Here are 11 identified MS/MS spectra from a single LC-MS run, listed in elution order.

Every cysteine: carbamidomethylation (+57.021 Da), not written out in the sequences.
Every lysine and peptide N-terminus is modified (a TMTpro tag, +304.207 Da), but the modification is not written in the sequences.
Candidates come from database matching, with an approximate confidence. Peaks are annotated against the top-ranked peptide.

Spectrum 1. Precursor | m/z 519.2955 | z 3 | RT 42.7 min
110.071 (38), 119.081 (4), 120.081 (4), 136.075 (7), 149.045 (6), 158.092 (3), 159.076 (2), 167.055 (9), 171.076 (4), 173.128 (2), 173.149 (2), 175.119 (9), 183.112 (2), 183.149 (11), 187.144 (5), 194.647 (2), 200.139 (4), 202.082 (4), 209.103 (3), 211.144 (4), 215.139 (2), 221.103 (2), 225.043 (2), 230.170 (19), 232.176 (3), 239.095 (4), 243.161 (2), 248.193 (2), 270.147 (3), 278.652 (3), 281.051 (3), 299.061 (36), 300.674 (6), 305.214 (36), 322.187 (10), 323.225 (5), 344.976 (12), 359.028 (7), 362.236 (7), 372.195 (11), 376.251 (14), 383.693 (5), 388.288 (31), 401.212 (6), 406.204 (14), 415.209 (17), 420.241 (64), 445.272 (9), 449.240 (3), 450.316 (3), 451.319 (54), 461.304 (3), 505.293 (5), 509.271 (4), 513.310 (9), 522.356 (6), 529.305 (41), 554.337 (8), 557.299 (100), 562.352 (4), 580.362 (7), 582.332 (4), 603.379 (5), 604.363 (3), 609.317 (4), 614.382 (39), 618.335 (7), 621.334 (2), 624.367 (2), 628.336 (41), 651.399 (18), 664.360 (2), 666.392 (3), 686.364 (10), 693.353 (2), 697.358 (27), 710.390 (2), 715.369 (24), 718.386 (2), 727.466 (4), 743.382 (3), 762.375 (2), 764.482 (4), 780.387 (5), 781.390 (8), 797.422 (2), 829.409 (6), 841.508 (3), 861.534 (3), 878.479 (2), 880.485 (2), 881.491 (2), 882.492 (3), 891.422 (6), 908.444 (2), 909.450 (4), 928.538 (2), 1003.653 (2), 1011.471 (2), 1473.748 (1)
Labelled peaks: 451.319 = y1+ +K | 614.382 = y2+ +Y | 727.466 = y3+ +I | 841.508 = y4+ +N | 928.538 = y5+ +S | 420.241 = b1+ +D | 557.299 = b2+ +H | 628.336 = b3+ +A | 715.369 = b4+ +S | 829.409 = b5+ +N | 415.209 = b5++ | 270.147 = b2-H2O++ | 697.358 = b4-H2O+ | 406.204 = b5-H2O++ | 529.305 = a2+ | 159.076 = internal-AS | 202.082 = internal-SN | 209.103 = internal-HA | 110.071 = immonium H | 136.075 = immonium Y | 305.214 = cleaved tag
Proposed sequence: DHASNIYK (0.99)
Explained intensity: 55%; Residues whose order the peaks leave open: none

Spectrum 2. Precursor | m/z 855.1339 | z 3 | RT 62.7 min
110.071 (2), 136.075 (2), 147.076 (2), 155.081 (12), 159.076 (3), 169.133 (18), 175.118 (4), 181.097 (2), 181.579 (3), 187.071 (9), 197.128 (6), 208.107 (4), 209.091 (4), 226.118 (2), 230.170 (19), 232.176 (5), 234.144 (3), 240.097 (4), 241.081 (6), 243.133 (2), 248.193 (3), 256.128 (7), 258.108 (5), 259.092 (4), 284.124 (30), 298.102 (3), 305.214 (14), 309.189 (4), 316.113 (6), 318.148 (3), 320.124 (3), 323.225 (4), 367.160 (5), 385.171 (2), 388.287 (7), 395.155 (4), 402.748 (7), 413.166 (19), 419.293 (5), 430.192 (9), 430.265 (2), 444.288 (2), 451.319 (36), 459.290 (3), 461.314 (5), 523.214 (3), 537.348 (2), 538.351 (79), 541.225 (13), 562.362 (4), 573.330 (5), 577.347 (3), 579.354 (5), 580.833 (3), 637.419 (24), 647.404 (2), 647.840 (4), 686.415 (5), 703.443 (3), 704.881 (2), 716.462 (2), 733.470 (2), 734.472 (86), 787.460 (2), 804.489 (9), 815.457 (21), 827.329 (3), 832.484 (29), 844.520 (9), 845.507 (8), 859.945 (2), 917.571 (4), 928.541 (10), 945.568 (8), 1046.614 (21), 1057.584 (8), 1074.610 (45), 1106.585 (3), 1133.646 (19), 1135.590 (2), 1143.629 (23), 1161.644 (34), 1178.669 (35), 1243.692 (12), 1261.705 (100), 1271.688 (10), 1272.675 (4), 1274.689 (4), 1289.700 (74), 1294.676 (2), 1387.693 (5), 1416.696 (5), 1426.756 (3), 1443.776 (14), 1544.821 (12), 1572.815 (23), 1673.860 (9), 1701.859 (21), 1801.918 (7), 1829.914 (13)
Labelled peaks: 451.319 = y1+ +K | 538.351 = y2+ +S | 637.419 = y3+ +V | 734.472 = y4+ +P | 1274.689 = y9+ | 461.314 = b1+ +R | 703.443 = b3+ +EL | 832.484 = b4+ +E | 945.568 = b5+ +I | 1074.610 = b6+ +E | 1161.644 = b7+ +S | 1289.700 = b8+ +Q | 1443.776 = b10+ +PG | 1572.815 = b11+ +E | 1701.859 = b12+ +E | 1829.914 = b13+ +Q | 716.462 = y4-H2O+ | 844.520 = y5-H2O+ | 845.507 = y5-NH3+ | 573.330 = b2-NH3+ | 686.415 = b3-NH3+ | 815.457 = b4-NH3+ | 928.541 = b5-NH3+ | 1057.584 = b6-NH3+ | 1143.629 = b7-H2O+ | 1271.688 = b8-H2O+ | 1272.675 = b8-NH3+ | 1426.756 = b10-NH3+ | 562.362 = a2+ | 804.489 = a4+ | 917.571 = a5+ | 1046.614 = a6+ | 1133.646 = a7+ | 1261.705 = a8+ | 1544.821 = a11+ | 1673.860 = a12+ | 1801.918 = a13+ | 155.081 = internal-PG | 159.076 = internal-GE-CO | 169.133 = internal-PV-CO | 187.071 = internal-GE | 197.128 = internal-PV | 226.118 = internal-QP | 240.097 = internal-EQ-H2O | 241.081 = internal-EE-H2O | 243.133 = internal-EL | 258.108 = internal-EQ | 259.092 = internal-EE | 284.124 = internal-PGE | 298.102 = internal-GEE-H2O | 316.113 = internal-GEE | 413.166 = internal-PGEE | 541.225 = internal-PGEEQ | 305.214 = cleaved tag
Proposed sequence: RELEIESQPGEEQPVSK (0.99)
Explained intensity: 81%; Residues whose order the peaks leave open: E2-L3, P9-G10

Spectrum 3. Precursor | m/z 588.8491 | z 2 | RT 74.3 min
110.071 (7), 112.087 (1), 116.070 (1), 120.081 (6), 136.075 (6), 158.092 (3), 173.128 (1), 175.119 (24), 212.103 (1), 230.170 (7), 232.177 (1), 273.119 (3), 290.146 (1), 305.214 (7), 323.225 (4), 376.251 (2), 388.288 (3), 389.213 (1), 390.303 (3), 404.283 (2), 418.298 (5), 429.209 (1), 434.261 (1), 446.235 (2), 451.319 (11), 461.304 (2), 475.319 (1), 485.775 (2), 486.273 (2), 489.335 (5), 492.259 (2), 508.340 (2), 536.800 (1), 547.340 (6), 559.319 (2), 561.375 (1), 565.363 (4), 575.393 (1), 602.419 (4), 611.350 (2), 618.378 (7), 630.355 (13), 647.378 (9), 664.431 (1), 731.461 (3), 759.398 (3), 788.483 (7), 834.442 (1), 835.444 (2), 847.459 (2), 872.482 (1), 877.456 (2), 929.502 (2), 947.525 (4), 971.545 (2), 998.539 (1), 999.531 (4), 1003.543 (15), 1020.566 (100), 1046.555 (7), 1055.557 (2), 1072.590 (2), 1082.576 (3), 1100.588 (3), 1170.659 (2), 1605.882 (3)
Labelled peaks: 175.119 = y1+ +R | 290.146 = y2+ +D | 389.213 = y3+ +V | 446.235 = y4+ +G | 559.319 = y5+ +L | 630.355 = y6+ +A | 759.398 = y7+ +E | 418.298 = b1+ +L | 547.340 = b2+ +E | 618.378 = b3+ +A | 731.461 = b4+ +L | 788.483 = b5+ +G | 158.092 = y1-NH3+ | 273.119 = y2-NH3+ | 429.209 = y4-NH3+ | 390.303 = a1+ | 112.087 = immonium R-NH3 | 305.214 = cleaved tag
Proposed sequence: LEALGVDR (0.99)
Explained intensity: 27%; Residues whose order the peaks leave open: none

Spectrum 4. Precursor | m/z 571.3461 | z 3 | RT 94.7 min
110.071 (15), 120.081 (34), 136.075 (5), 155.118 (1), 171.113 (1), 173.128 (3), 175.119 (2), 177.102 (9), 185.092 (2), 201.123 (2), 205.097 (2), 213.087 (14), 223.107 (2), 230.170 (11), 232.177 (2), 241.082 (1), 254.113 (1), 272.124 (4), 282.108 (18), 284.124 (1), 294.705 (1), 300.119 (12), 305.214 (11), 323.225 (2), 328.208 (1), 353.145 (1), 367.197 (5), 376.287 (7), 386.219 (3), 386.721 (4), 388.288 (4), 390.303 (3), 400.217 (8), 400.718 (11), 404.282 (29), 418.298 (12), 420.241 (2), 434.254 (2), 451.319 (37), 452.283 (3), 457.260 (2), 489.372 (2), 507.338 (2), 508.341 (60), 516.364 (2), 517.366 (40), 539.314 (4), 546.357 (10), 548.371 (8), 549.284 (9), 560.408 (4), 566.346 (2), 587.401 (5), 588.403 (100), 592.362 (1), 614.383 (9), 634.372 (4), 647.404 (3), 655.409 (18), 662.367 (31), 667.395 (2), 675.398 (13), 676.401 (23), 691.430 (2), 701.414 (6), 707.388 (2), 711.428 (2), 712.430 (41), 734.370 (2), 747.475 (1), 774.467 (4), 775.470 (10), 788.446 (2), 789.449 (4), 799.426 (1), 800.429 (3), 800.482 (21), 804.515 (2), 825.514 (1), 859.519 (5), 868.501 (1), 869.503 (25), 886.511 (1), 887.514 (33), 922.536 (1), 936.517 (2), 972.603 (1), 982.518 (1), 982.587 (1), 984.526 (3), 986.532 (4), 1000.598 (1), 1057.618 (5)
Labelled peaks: 451.319 = y1+ +K | 508.341 = y2+ +G | 655.409 = y3+ +F | 328.208 = y3++ | 712.430 = y4+ +G | 825.514 = y5+ +I | 404.282 = b1+ +V | 517.366 = b2+ +I | 588.403 = b3+ +A | 800.482 = b5+ +PD | 887.514 = b6+ +S | 1000.598 = b7+ +I | 1057.618 = b8+ +G | 869.503 = b6-H2O+ | 982.587 = b7-H2O+ | 376.287 = a1+ | 489.372 = a2+ | 560.408 = a3+ | 859.519 = a6+ | 972.603 = a7+ | 171.113 = internal-IG | 173.128 = internal-SI-CO | 177.102 = internal-GF-CO | 185.092 = internal-PD-CO | 201.123 = internal-SI | 205.097 = internal-GF | 213.087 = internal-PD | 282.108 = internal-PDS-H2O | 284.124 = internal-APD | 300.119 = internal-PDS | 120.081 = immonium F | 305.214 = cleaved tag
Proposed sequence: VIAPDSIGFGK (0.99)
Explained intensity: 66%; Residues whose order the peaks leave open: P4-D5
Further peaks fit a co-eluting peptide: IQEVFSSYK, 3+, precursor 570.33. Ions: 546.357 = b2+ | 614.383 = y2+ | 675.398 = b3+ | 701.414 = y3+ | 774.467 = b4+ | 788.446 = y4+

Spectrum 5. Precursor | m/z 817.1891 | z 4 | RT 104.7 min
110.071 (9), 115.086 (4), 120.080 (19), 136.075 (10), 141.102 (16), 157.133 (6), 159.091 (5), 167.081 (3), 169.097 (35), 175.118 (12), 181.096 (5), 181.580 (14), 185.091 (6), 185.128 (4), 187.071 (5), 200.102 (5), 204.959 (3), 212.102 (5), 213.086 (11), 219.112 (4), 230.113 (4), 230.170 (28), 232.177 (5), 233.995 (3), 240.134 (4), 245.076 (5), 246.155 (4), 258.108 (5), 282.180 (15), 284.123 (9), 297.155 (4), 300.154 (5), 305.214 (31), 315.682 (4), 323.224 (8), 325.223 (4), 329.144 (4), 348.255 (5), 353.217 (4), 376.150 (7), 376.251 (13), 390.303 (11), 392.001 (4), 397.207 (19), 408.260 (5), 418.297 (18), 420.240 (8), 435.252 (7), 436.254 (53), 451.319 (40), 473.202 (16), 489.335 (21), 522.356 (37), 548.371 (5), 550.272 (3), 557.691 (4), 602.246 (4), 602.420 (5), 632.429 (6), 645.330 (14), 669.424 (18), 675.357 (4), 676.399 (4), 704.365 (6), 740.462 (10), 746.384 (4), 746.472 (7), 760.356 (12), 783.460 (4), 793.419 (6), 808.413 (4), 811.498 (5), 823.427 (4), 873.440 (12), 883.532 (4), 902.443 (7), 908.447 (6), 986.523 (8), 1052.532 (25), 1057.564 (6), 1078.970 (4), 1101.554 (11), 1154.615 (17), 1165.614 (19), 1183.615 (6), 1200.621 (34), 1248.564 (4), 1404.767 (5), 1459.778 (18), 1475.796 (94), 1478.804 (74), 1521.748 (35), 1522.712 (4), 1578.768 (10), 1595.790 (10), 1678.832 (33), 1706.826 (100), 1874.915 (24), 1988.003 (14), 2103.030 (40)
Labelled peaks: 451.319 = y1+ +K | 522.356 = y2+ +A | 669.424 = y3+ +F | 740.462 = y4+ +A | 811.498 = y5+ +A | 420.240 = b1+ +D | 1052.532 = b6+ | 1165.614 = b7+ +L | 675.357 = b9++ +PS | 1521.748 = b11+ +GD | 1578.768 = b12+ +G | 1706.826 = b13+ +Q | 902.443 = b14++ +P | 1874.915 = b15+ +A | 1988.003 = b16+ +L | 2103.030 = b17+ +D | 823.427 = b4-NH3+ | 1678.832 = a13+ | 282.180 = internal-PAL | 284.123 = internal-DPA | 297.155 = internal-QPA | 300.154 = internal-ALD | 353.217 = internal-PAIA | 397.207 = internal-PALD | 120.080 = immonium F | 136.075 = immonium Y | 305.214 = cleaved tag
Proposed sequence: DYTRPDLPSGDGQPALDPAIAAAFAK (0.99)
Explained intensity: 41%; Residues whose order the peaks leave open: Y2-D6, P8-S9, G10-D11, P18-A21
Further peaks fit a co-eluting peptide: MPPYDEETQAIIDAAQEAR, 3+, precursor 818.07. Ions: 175.118 = y1+ | 246.155 = y2+ | 645.330 = y6+ | 760.356 = y7+ | 793.419 = b4+ | 873.440 = y8+ | 908.447 = b5+ | 986.523 = y9+ | 1057.564 = y10+

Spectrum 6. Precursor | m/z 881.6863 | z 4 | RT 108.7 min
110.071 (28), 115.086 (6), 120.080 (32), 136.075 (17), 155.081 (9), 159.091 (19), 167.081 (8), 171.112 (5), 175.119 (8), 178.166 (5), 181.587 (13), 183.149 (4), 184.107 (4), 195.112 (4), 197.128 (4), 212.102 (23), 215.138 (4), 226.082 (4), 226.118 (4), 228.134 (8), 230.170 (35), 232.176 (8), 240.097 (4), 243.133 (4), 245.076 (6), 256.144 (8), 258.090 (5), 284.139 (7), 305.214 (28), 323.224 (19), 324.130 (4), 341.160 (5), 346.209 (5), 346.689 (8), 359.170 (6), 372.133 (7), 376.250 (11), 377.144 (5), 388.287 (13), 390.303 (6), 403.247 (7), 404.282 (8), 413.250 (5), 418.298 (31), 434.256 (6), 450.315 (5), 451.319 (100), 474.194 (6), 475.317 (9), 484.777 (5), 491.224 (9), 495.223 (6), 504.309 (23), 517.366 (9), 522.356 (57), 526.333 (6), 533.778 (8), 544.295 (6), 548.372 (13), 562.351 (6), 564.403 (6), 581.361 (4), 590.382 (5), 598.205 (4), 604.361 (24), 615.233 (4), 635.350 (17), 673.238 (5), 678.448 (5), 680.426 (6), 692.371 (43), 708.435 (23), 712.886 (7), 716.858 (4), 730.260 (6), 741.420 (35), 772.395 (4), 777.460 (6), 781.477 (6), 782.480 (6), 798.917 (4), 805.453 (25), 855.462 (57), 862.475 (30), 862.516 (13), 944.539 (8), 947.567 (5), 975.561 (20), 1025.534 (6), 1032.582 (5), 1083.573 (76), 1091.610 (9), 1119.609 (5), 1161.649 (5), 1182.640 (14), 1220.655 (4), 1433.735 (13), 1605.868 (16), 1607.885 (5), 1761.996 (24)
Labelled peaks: 451.319 = y1+ +K | 522.356 = y2+ +A | 708.435 = y3+ +W | 403.247 = y4++ +P | 862.516 = y5+ +G | 1161.649 = y8+ +ADI | 376.250 = b1+ +A | 504.309 = b2+ +Q | 635.350 = b3+ +M | 692.371 = b4+ +G | 805.453 = b5+ +I | 862.475 = b6+ +G | 975.561 = b7+ +L | 1032.582 = b8+ +G | 1119.609 = b9+ +S | 1433.735 = b12+ +ENA | 346.209 = y3-NH3++ | 777.460 = a5+ | 947.567 = a7+ | 226.118 = internal-AGP | 228.134 = internal-GIG | 341.160 = internal-GPW | 372.133 = internal-PCN | 673.238 = internal-PCNWD | 159.091 = immonium W | 305.214 = cleaved tag
Proposed sequence: AQMGIGLGSENAAGPCNWDEADIGPWAK (0.99)
Explained intensity: 38%; Residues whose order the peaks leave open: E10-A12, A13-E20, A21-I23

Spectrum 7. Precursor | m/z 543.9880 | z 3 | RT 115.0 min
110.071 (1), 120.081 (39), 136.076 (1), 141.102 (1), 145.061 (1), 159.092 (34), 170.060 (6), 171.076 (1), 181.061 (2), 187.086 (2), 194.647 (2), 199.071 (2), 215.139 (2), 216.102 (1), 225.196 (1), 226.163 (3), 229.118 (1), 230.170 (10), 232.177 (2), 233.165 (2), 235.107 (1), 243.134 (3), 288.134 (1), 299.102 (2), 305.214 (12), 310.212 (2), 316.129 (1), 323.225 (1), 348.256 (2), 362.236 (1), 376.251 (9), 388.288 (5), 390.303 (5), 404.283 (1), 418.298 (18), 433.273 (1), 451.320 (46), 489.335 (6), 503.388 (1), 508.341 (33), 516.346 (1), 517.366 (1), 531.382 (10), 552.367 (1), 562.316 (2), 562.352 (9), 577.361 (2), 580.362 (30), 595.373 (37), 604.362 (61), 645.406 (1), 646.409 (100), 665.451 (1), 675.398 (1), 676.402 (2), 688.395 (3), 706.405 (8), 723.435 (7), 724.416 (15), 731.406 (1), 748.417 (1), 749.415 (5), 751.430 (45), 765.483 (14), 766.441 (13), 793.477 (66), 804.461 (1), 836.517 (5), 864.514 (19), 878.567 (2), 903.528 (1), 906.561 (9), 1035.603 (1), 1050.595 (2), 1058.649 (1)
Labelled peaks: 451.320 = y1+ +K | 226.163 = y1++ | 580.362 = y2+ +E | 766.441 = y3+ +W | 376.251 = b1+ +A | 489.335 = b2+ +L | 604.362 = b3+ +D | 751.430 = b4+ +F | 864.514 = b5+ +L | 1050.595 = b6+ +W | 562.352 = y2-H2O+ | 749.415 = y3-NH3+ | 348.256 = a1+ | 723.435 = a4+ | 836.517 = a5+ | 229.118 = internal-LD | 288.134 = internal-WE-CO | 316.129 = internal-WE | 120.081 = immonium F | 159.092 = immonium W | 305.214 = cleaved tag
Proposed sequence: ALDFLWEK (0.99)
Explained intensity: 47%; Residues whose order the peaks leave open: none

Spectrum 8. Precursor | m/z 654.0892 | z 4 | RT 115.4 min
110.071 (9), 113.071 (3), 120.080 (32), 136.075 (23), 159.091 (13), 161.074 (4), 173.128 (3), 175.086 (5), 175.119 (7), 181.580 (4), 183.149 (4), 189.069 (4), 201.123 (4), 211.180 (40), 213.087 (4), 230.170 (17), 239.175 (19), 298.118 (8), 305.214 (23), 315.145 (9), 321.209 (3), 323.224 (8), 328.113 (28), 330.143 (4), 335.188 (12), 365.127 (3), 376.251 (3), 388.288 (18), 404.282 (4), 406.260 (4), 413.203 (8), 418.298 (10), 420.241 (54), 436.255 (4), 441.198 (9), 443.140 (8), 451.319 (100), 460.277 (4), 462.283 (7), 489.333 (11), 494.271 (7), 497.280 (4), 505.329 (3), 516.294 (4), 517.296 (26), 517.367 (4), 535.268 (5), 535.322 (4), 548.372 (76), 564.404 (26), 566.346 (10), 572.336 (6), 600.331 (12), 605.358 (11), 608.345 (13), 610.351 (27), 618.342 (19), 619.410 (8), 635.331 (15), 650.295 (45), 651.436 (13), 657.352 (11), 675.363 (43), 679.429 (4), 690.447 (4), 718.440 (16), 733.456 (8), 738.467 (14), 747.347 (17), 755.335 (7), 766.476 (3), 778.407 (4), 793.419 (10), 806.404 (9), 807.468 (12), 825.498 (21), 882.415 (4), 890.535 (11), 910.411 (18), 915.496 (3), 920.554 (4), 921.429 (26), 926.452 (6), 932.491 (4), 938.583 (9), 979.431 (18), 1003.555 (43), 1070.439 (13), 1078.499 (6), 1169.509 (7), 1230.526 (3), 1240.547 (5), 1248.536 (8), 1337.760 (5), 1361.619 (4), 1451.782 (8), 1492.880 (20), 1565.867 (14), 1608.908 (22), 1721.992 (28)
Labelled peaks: 451.319 = y1+ +K | 564.404 = y2+ +L | 651.436 = y3+ +S | 738.467 = y4+ +S | 825.498 = y5+ +S | 938.583 = y6+ +L | 420.241 = b1+ +D | 517.296 = b2+ +P | 618.342 = b3+ +T | 675.363 = b4+ +G | 806.404 = b5+ +M | 921.429 = b6+ +D | 1248.536 = b9+ +PDD | 1361.619 = b10+ +I | 600.331 = b3-H2O+ | 657.352 = b4-H2O+ | 1230.526 = b9-H2O+ | 778.407 = a5+ | 328.113 = internal-DPD | 441.198 = internal-PDDI | 443.140 = internal-DPDD | 755.335 = internal-PDDIWQ | 159.091 = immonium W | 305.214 = cleaved tag
Proposed sequence: DPTGMDPDDIWQLSSSLK (0.99)
Explained intensity: 36%; Residues whose order the peaks leave open: P7-D9, W11-Q12

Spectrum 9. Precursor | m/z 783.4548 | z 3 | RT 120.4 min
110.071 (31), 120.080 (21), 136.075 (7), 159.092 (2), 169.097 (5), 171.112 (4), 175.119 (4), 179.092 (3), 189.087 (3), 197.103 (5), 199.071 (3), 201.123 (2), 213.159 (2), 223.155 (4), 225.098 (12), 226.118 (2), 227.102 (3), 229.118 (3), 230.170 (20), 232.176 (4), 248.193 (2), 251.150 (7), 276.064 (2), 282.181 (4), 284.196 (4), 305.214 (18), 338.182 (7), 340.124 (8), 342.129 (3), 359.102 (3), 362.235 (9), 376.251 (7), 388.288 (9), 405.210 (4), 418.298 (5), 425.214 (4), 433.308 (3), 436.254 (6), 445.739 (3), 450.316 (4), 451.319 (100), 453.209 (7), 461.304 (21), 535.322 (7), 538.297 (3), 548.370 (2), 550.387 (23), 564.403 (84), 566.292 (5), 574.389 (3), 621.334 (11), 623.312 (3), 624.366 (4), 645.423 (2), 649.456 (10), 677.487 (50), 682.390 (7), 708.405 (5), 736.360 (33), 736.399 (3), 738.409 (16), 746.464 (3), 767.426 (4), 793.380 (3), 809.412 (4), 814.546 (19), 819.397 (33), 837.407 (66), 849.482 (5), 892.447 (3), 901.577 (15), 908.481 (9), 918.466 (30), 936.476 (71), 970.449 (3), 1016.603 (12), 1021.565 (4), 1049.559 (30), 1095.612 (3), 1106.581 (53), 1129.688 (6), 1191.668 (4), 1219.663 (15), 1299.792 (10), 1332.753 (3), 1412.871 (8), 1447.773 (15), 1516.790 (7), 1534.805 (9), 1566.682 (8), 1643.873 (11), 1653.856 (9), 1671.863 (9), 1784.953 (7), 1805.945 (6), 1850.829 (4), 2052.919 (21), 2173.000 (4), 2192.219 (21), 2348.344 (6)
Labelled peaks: 451.319 = y1+ +K | 564.403 = y2+ +I | 677.487 = y3+ +L | 814.546 = y4+ +H | 901.577 = y5+ +S | 1016.603 = y6+ +D | 1129.688 = y7+ +L | 1299.792 = y9+ +GL | 1412.871 = y10+ +L | 362.235 = b1+ +G | 461.304 = b2+ +V | 621.334 = b3+ +C | 736.360 = b4+ +D | 837.407 = b5+ +T | 936.476 = b6+ +V | 1049.559 = b7+ +L | 1106.581 = b8+ +G | 1219.663 = b9+ +L | 1332.753 = b10+ +L | 1447.773 = b11+ +D | 1534.805 = b12+ +S | 1671.863 = b13+ +H | 1784.953 = b14+ +L | 819.397 = b5-H2O+ | 918.466 = b6-H2O+ | 1516.790 = b12-H2O+ | 1653.856 = b13-H2O+ | 433.308 = a2+ | 809.412 = a5+ | 908.481 = a6+ | 1021.565 = a7+ | 1191.668 = a9+ | 1643.873 = a13+ | 2348.344 = precursor+ | 171.112 = internal-LG | 197.103 = internal-SH-CO | 201.123 = internal-TV | 213.159 = internal-VL | 223.155 = internal-HL-CO | 225.098 = internal-SH | 229.118 = internal-LD | 251.150 = internal-HL | 276.064 = internal-CD | 284.196 = internal-LGL | 338.182 = internal-SHL | 340.124 = internal-DSH | 453.209 = internal-LDSH | 110.071 = immonium H | 305.214 = cleaved tag
Proposed sequence: GVCDTVLGLLDSHLIK (0.99)
Explained intensity: 74%; Residues whose order the peaks leave open: none

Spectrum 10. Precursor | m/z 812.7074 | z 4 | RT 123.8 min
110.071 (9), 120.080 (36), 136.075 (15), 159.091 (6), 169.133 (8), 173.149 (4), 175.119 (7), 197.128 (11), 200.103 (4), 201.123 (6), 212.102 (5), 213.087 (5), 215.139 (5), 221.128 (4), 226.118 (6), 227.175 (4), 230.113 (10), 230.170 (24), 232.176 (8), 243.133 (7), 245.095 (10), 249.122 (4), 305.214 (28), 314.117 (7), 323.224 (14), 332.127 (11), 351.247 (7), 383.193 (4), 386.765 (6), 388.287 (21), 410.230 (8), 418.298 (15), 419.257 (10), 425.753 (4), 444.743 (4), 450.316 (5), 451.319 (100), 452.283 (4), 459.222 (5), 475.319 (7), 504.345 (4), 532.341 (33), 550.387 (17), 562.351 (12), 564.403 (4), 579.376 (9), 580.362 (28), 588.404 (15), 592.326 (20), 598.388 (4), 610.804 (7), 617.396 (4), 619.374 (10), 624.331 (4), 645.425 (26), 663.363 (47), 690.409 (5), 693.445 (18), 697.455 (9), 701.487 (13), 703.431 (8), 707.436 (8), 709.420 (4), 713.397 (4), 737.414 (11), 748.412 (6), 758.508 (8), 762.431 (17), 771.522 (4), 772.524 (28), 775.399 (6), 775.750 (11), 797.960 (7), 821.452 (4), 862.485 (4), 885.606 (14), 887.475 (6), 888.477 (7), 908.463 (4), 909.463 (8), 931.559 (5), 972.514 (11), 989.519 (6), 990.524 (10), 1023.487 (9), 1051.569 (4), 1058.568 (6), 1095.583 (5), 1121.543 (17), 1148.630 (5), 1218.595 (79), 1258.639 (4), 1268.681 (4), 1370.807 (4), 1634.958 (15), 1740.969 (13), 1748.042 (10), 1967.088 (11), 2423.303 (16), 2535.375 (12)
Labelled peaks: 451.319 = y1+ +K | 580.362 = y2+ +E | 693.445 = y3+ +L | 887.475 = y21+++ | 418.298 = b1+ +L | 475.319 = b2+ +G | 588.404 = b3+ +L | 701.487 = b4+ +L | 772.524 = b5+ +A | 885.606 = b6+ +L | 1370.807 = b10+ | 797.960 = b12++ +SH | 1967.088 = b15+ +FPQ | 562.351 = y2-H2O+ | 862.485 = b13-H2O++ | 110.071 = immonium H | 120.080 = immonium F | 305.214 = cleaved tag
Proposed sequence: LGLLALINEESHFPQATDSTLLEK (0.99)
Explained intensity: 30%; Residues whose order the peaks leave open: I7-E10, S11-H12, F13-Q15, A16-L21

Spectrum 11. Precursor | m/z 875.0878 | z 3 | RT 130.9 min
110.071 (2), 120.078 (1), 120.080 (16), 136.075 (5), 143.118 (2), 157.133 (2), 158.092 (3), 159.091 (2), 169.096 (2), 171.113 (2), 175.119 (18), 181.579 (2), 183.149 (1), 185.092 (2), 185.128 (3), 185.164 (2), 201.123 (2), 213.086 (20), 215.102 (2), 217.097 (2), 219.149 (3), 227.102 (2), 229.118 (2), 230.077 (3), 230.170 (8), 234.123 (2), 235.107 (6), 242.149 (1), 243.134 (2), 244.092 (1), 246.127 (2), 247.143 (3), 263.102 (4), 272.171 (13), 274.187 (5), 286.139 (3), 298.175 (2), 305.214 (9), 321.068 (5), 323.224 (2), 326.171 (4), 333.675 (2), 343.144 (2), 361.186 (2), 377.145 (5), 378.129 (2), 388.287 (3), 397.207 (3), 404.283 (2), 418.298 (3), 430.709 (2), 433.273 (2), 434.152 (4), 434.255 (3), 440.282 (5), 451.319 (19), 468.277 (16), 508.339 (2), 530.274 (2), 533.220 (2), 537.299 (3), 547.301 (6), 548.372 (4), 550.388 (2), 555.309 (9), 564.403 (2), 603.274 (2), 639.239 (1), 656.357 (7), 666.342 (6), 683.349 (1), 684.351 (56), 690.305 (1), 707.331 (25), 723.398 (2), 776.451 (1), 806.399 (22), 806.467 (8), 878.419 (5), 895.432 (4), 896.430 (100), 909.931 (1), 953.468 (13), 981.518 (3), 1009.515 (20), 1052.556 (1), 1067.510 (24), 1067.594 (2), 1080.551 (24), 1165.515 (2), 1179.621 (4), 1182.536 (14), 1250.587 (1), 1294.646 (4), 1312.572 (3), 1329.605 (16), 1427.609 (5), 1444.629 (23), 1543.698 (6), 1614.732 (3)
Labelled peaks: 175.119 = y1+ +R | 274.187 = y2+ +V | 547.301 = y4+ +CL | 707.331 = y5+ +C | 806.399 = y6+ +V | 953.468 = y7+ +F | 1067.510 = y8+ +N | 1182.536 = y9+ +D | 1329.605 = y10+ +F | 1444.629 = y11+ +D | 1543.698 = y12+ +V | 1614.732 = y13+ +A | 468.277 = b1+ +Y | 555.309 = b2+ +S | 684.351 = b3+ +E | 896.430 = b5+ +PD | 1009.515 = b6+ +L | 1080.551 = b7+ +A | 1179.621 = b8+ +V | 1294.646 = b9+ +D | 158.092 = y1-NH3+ | 530.274 = y4-NH3+ | 690.305 = y5-NH3+ | 1165.515 = y9-NH3+ | 1312.572 = y10-NH3+ | 1427.609 = y11-NH3+ | 537.299 = b2-H2O+ | 666.342 = b3-H2O+ | 878.419 = b5-H2O+ | 440.282 = a1+ | 656.357 = a3+ | 981.518 = a6+ | 1052.556 = a7+ | 143.118 = internal-AV-CO | 157.133 = internal-LA-CO | 171.113 = internal-AV | 185.092 = internal-PD-CO | 185.128 = internal-LA | 201.123 = internal-DL-CO | 213.086 = internal-PD | 215.102 = internal-VD | 219.149 = internal-FV-CO | 227.102 = internal-EP | 229.118 = internal-DL | 230.077 = internal-DN | 235.107 = internal-DF-CO | 247.143 = internal-FV | 263.102 = internal-DF | 286.139 = internal-AVD | 321.068 = internal-CC | 326.171 = internal-PDL | 361.186 = internal-NFV | 377.145 = internal-FDN | 378.129 = internal-DFD | 397.207 = internal-PDLA | 434.152 = internal-CCL | 533.220 = internal-VCCL | 120.080 = immonium F | 136.075 = immonium Y | 305.214 = cleaved tag
Proposed sequence: YSEPDLAVDFDNFVCCLVR (0.99)
Explained intensity: 83%; Residues whose order the peaks leave open: P4-D5, C16-L17

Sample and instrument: Origin (species): Mus musculus. Recorded for this sample: material: chondrocytes; extract: total protein (unenriched); fraction: 03. Peptides were generated by digestion with trypsin. Data acquired on Orbitrap Fusion Lumos.